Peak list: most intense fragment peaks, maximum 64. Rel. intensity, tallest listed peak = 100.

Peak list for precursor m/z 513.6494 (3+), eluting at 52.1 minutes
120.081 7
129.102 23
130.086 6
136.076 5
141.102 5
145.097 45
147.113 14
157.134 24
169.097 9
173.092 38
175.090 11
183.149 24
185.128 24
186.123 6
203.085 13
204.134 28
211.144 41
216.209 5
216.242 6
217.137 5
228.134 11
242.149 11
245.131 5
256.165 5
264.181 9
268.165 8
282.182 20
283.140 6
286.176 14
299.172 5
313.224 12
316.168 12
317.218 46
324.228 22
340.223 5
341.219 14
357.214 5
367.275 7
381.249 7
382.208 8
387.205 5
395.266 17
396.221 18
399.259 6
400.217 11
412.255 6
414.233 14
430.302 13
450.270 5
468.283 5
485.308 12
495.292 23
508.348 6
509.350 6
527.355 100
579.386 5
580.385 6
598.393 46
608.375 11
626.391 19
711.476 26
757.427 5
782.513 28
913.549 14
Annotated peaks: {"147.11": "y1", "204.13": "y2", "317.22": "y3", "430.30": "y4", "527.36": "y5", "264.18": "y5^2", "598.39": "y6", "711.48": "y7", "782.51": "y8", "913.55": "y9", "173.09": "b2", "286.18": "b3", "357.21": "b4", "414.23": "b5", "626.39": "b7", "757.43": "b8", "129.10": "y1-18", "130.09": "y1-17", "186.12": "y2-18", "268.17": "b3-18", "396.22": "b5-18", "495.29": "b6-18", "608.38": "b7-18", "145.10": "a2", "141.10": "internal-AP-28", "157.13": "internal-AL-28", "169.10": "internal-AP", "175.09": "internal-MA-28", "183.15": "internal-PL-28", "185.13": "internal-AL", "203.09": "internal-MA", "211.14": "internal-PL", "217.14": "internal-IM-28", "228.13": "internal-AGV", "242.15": "internal-LAG", "245.13": "internal-IM", "256.17": "internal-ALA", "282.18": "internal-LAP", "316.17": "internal-IMA", "324.23": "internal-PLL", "341.22": "internal-LAGV", "381.25": "internal-PLLG", "387.21": "internal-MALA", "395.27": "internal-LAPL"}
Matches: {"TALAGVIMALAPLLGK": 0.99}
Formula: C71H127N17O18S
Share of listed intensity explained: 86%
Bonds covered: 13 of 15
Protein match: Serine:threonine protein phosphatase 2A 65 kDa (A0A068Y1G7)

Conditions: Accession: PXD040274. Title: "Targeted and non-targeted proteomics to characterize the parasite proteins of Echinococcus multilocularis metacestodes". Organism: Echinococcus multilocularis. The study characterises the proteome of in vitro grown Echinococcus multilocularis metacestodes, comparing vesicle tissue, vesicle fluid and conditioned culture medium, plus vesicle fluid from infected mice, and uses targeted proteomics to follow uptake of HA-tagged antigen B subunits. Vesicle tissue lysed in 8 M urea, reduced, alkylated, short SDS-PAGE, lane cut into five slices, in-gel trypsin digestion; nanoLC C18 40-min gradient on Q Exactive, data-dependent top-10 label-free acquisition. Experimental condition: material: metacestode vesicle tissue; method: nanoLC C18, Q Exactive, data-dependent label-free. Proteins were subjected to digestion with trypsin. Fragmentation | HCD.